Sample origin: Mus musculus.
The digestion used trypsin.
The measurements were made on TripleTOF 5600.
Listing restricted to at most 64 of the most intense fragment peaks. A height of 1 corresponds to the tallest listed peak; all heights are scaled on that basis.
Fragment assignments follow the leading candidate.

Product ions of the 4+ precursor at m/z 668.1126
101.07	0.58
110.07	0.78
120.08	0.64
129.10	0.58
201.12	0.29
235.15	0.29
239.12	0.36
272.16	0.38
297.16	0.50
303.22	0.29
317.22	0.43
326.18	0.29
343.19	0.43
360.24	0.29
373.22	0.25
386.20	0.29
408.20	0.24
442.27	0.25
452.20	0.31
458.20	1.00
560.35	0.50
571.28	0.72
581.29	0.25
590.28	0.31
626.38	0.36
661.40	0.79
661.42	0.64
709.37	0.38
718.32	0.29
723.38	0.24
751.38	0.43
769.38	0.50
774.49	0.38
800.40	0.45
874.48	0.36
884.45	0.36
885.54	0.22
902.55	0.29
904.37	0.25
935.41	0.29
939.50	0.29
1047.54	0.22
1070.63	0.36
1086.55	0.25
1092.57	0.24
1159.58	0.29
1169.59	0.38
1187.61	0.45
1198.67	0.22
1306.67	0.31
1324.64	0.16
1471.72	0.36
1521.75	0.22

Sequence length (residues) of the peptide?
Residues: 24.

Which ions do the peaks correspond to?
110.07 (immonium H), 120.08 (immonium F), 201.12 (int. TV), 239.12 (int. TH), 272.16 (int. TLG), 297.16 (int. QPA), 303.22 (y2), 442.27 (y4-NH3), 458.20 (b4), 560.35 (y5), 571.28 (b5), 661.40 (y6), 751.38 (b7-H2O), 769.38 (b7), 774.49 (y7), 800.40 (b14++), 884.45 (b16++), 902.55 (y8), 939.50 (b9), 1070.63 (y10), 1086.55 (b10), 1169.59 (b11-H2O), 1187.61 (b11), 1198.67 (y11), 1306.67 (b12-H2O), 1324.64 (b12), 1471.72 (b13)

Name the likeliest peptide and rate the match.
DRADLPTLGFTHFQPAQLTTVGKR 99%

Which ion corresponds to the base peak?
The signal at m/z 458.20 is annotated b4: the first 4 residues (DRAD), charge 1+.

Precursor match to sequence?
Theoretical m/z = 668.1094, thus error = +4.8 ppm.

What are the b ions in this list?
b4, b5, b7, b9, b10, b11, b12, b13, b14 and b16.

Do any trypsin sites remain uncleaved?
2: after R2 and K23.